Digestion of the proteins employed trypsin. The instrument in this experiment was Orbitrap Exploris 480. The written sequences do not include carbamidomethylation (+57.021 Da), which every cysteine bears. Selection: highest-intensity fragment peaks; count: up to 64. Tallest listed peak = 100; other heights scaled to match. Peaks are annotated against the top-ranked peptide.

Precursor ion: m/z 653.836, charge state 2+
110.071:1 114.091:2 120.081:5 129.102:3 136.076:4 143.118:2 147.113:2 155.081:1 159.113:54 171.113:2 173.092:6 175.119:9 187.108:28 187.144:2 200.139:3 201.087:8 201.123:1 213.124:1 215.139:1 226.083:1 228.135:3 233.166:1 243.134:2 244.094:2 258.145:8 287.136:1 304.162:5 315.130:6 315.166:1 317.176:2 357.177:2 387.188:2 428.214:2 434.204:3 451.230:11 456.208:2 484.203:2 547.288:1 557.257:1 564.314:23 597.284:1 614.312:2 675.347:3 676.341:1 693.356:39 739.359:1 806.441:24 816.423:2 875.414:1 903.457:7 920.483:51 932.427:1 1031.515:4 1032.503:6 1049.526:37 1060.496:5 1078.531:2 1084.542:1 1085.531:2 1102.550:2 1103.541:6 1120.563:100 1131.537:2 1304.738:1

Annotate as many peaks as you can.
120.081 Imm-F, 143.118 VA-CO internal, 159.113 a2, 171.113 VA internal, 173.092 AE-CO internal, 175.119 y1, 187.108 b2, 200.139 NL-CO internal, 201.087 AE internal, 215.139 LE-CO internal, 226.083 EN-H2O internal, 228.135 NL internal, 243.134 LE internal, 244.094 EN internal, 258.145 b3, 287.136 y2-NH3, 304.162 y2, 315.130 AEN internal, 357.177 ENL internal, 387.188 b4, 428.214 AENL internal, 434.204 y3-NH3, 451.230 y3, 484.203 b5-NH3, 547.288 y4-NH3, 564.314 y4, 597.284 b6-NH3, 614.312 b6, 675.347 y5-H2O, 693.356 y5, 806.441 y6, 903.457 y7-NH3, 920.483 y7, 1031.515 y8-H2O, 1032.503 y8-NH3, 1049.526 y8, 1102.550 y9-H2O, 1103.541 y9-NH3, 1120.563 y9

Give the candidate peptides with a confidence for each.
SVAENLELFER (very high)

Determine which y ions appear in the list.
y1, y2, y3, y4, y5, y6, y7, y8 and y9.

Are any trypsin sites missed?
None were missed.

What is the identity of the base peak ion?
m/z 1120.563 is identified as y9, representing the last 9 residues (AENLELFER), charge 1+.